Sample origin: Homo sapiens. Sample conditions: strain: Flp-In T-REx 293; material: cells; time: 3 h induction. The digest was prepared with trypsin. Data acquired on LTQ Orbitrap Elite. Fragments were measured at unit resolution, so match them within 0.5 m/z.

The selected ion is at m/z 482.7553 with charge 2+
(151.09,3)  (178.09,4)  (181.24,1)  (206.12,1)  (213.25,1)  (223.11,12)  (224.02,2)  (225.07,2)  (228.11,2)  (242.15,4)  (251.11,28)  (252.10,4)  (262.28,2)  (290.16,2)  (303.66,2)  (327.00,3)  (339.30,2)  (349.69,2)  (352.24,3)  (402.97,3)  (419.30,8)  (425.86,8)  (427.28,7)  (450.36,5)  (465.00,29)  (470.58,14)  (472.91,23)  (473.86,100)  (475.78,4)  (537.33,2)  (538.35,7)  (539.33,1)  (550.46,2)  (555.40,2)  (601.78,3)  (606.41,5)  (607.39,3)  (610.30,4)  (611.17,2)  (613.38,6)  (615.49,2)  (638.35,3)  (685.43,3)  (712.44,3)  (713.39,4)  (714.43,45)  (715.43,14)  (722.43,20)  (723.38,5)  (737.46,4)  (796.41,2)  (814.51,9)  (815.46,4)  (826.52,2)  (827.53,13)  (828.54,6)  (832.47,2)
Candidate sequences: {"HLTGEFEK[+4.0251]": 0.99}
Modified residues: a SILAC label on K8
Molecular formula: C43H61[2H]4N11O14
Calculated mass: 963.4964 Da
Mass error: -0.3 ppm
Cleavages seen: 6 of 7
Taxon: Homo sapiens
Neutral mass: 963.496 Da
Order not fixed by the main ion series: G4-E5
Interpreted peaks: 151.09 is y1, 427.28 is y3, 613.38 is y5, 714.43 is y6, 827.53 is y7, 251.11 is b2, 352.24 is b3, 685.43 is b6, 814.51 is b7, 796.41 is b7-H2O, 223.11 is a2, 473.86 is prec-H2O(2+), 715.43 is y6+i, 815.46 is b7+i, 828.54 is y7+i